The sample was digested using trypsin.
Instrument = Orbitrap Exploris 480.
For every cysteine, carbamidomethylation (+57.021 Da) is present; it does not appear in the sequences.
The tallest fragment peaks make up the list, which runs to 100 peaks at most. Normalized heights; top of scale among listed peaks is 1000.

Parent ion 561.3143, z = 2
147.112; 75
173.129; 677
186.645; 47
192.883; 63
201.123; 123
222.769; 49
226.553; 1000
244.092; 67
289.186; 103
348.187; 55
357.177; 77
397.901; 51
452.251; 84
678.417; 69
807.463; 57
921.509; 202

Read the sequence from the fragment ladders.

Precursor at m/z 561.3143 and 2+, hence neutral mass 1120.614 Da.

Starting from water plus a proton (19.018), the y series reads from the C-terminus:
y1 147.112: +128.094 = K
y3 289.186: +142.074 = a mass that would fit A + A
y4 452.251: +163.065 = Y
y6 678.417: +226.166 = a mass that would fit L/I + L/I
y7 807.463: +129.046 = E
y8 921.509: +114.046 = N
Intact peptide (MH+) less the final y ion: 200.11 = a gap consistent with L/I + S, or T + V

Sequence with mass gaps: <gap 200.11>NE<gap 226.166>Y<gap 142.074>K.

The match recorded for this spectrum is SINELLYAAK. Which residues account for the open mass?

SI accounts for the 200.11 gap (calc. 200.116).
LL accounts for the 226.166 gap (calc. 226.168).
AA accounts for the 142.074 gap (calc. 142.074).
Calculated mass 1120.613 Da; observed 1120.614 Da.

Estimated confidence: 99%
Peak labels: 147.112 (y_1) | 289.186 (y_3) | 452.251 (y_4) | 678.417 (y_6) | 807.463 (y_7) | 921.509 (y_8) | 201.123 (b_2) | 173.129 (a_2) | 244.092 (int(NE)) | 357.177 (int(INE))